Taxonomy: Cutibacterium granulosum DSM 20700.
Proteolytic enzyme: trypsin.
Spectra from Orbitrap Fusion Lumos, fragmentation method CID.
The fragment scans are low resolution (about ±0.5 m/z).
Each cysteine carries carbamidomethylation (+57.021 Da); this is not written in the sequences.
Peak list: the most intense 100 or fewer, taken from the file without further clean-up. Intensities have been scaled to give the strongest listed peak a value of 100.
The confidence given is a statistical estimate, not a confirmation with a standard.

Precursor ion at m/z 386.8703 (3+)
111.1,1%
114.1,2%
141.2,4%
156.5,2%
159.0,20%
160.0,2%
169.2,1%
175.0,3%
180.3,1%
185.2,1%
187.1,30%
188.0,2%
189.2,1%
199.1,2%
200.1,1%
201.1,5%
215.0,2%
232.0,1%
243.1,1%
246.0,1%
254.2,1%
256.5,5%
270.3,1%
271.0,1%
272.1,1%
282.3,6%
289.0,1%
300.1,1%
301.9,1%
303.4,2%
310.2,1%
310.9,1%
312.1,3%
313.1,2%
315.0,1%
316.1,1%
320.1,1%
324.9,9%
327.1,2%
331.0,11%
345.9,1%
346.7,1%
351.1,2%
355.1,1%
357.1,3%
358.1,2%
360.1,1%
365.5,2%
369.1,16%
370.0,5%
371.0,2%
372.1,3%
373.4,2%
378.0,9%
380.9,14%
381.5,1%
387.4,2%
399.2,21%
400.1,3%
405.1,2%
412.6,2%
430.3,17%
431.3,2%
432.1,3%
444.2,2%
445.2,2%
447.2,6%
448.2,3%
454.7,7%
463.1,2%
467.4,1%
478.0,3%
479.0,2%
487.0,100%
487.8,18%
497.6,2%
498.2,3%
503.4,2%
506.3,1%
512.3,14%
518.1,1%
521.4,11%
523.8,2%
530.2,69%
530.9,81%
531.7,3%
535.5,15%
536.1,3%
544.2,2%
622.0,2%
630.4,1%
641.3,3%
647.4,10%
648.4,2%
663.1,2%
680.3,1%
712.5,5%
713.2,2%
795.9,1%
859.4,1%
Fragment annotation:
399.2 y3
512.3 y4
641.3 y5
712.5 y6
430.3 y7++
487.0 y8++
530.2 y9++
187.1 b2
447.2 b4
647.4 b6
521.4 y9-H2O++
282.3 b3-H2O
159.0 a2
400.1 y3 isotope
648.4 b6 isotope
Suggested sequence: VSLM(ox)AEISHR (confidence 99%)
Calculated monoisotopic mass: 1157.5863 Da
Precursor mass error: +2.4 ppm
Matched intensity: 49%
Bond coverage: 7 of 9
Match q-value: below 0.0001
Order not shown by the fragments: S8-R10